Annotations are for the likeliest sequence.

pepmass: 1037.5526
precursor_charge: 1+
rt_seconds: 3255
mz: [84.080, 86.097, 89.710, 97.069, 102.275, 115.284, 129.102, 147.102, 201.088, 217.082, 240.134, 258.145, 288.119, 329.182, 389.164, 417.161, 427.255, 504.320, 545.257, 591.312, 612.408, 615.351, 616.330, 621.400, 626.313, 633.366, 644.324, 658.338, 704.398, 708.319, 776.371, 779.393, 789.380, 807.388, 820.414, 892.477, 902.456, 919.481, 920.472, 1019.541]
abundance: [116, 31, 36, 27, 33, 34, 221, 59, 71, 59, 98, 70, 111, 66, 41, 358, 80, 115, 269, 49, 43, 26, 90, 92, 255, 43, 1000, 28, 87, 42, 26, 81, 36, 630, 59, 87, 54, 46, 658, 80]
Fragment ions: 84.08: imm(K-NH3), 86.10: imm(L/I), 201.09: int. EA, 217.08: b2, 240.13: int. EK-H2O, 258.15: int. EK, 288.12: b3, 329.18: int. AEK, 389.16: a4, 417.16: b4, 504.32: int. KVYI, 545.26: b5, 616.33: a6, 621.40: y5, 626.31: b6-H2O, 644.32: b6, 779.39: a7, 789.38: b7-H2O, 807.39: b7, 892.48: a8, 902.46: b8-H2O, 920.47: b8, 1019.54: precursor-H2O
Hits:
1) SEAEKVYIV - 99%
Matched intensity: 83% | Protein match: Exosome complex component RRP42 (EXOSC7, Q15024) | Location: 7-15 | Organism: Homo sapiens | Observed mass: 1036.545 Da

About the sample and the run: Sample from Homo sapiens. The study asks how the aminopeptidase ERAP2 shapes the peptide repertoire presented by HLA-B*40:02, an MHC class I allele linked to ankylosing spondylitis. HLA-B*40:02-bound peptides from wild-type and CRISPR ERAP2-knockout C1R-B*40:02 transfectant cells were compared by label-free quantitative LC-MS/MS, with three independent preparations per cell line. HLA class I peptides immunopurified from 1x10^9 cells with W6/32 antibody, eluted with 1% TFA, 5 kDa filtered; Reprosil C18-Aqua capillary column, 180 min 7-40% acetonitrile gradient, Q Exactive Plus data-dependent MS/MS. Sample conditions: strain: HMy2.C1R transfected with HLA-B*40:02; material: B lymphoblastoid cells; extract: HLA class I-bound peptides (W6/32 immunoaffinity, acid elution). Data were acquired on peptides that had not been treated with a protease. The data were collected using HCD fragmentation.